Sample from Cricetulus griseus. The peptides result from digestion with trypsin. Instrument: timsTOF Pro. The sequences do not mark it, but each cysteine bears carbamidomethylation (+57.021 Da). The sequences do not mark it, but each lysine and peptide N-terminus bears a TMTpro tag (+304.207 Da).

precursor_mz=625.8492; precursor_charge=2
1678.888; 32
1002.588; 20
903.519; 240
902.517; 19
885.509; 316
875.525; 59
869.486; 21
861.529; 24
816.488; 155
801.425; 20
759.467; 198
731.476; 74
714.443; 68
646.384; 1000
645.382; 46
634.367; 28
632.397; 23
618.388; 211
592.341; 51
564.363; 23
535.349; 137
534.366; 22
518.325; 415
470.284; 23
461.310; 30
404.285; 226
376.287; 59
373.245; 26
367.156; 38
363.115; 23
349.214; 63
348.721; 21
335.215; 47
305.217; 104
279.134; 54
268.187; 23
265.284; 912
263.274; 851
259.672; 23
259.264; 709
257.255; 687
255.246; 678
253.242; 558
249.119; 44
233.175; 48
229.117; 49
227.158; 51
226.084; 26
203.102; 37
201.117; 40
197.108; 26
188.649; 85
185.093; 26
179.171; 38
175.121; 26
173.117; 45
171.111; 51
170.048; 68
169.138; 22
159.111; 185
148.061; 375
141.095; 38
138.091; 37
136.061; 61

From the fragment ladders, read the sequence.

Precursor m/z = 625.8492, charge = 2+, neutral mass = 1249.684 Da.

b series from the N-terminal end, starting value H+ (1.007):
b1 404.285: +403.278 = V with the terminal +304.21
b2 518.325: +114.040 = N
b3 646.384: +128.059 = Q
b4 759.467: +113.083 = L/I
b5 816.488: +57.021 = G
b6 903.519: +87.031 = S
b7 1002.588: +99.069 = V
Interval from the last b ion to the full peptide (MH+ less H2O): 230.09 = perhaps E + T, or M + V (order unknown)

Sequence with mass gaps: VNQLGSV[230.09 Da]. Each L may be isoleucine.

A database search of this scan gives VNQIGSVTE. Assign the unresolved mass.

230.09 = TE (calculated 230.090)
Total: 1249.684 Da calculated, 1249.684 Da from the precursor.

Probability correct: 0.99
Ion assignments:
646.384  b3
518.325  b2
148.061  y1
885.509  b6-H2O
903.519  b6
404.285  b1
618.388  a3
759.467  b4
816.488  b5
731.476  a4
875.525  a6
376.287  a1
1002.588  b7